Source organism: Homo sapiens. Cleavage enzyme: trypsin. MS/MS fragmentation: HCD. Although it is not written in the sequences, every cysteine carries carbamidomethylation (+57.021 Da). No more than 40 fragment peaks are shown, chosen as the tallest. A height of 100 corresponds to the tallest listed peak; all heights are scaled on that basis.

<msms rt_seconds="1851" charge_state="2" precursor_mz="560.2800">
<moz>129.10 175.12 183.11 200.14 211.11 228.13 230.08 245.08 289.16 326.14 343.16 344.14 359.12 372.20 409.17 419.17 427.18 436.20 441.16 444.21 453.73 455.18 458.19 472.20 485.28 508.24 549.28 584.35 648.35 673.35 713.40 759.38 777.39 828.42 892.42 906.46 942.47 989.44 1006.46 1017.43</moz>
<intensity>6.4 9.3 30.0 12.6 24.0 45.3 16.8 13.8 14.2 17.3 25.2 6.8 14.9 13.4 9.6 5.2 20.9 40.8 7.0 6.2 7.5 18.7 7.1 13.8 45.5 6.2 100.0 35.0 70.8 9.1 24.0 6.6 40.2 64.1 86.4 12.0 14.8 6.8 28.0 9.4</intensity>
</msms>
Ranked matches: {"LNDEVIM(+15.99)NR": "99%"}
Formula: C45H78N14O17S
Calculated mass: 1118.5390 Da
Error: +5.7 ppm
Explained intensity: 87%
Bond coverage: 8 of 8
Protein match: Integrin alpha-9 (ITGA9, Q13797)
Protein positions: 234-242
Species: Homo sapiens
Order not shown by the fragments: none
Peak identities: 175.12 y1; 200.14 a2; 211.11 b2-NH3; 228.13 b2; 230.08 int. ND; 245.08 int. DE; 289.16 y2; 326.14 b3-NH3; 343.16 b3; 359.12 int. NDE; 372.20 y3-CH4SO; 419.17 y3-NH3; 436.20 y3; 444.21 a4; 455.18 b4-NH3; 458.19 int. NDEV; 472.20 b4; 485.28 y4-CH4SO; 549.28 y4; 584.35 y5-CH4SO; 648.35 y5; 713.40 y6-CH4SO; 759.38 y6-H2O; 777.39 y6; 828.42 y7-CH4SO; 892.42 y7; 942.47 y8-CH4SO; 989.44 y8-NH3; 1006.46 y8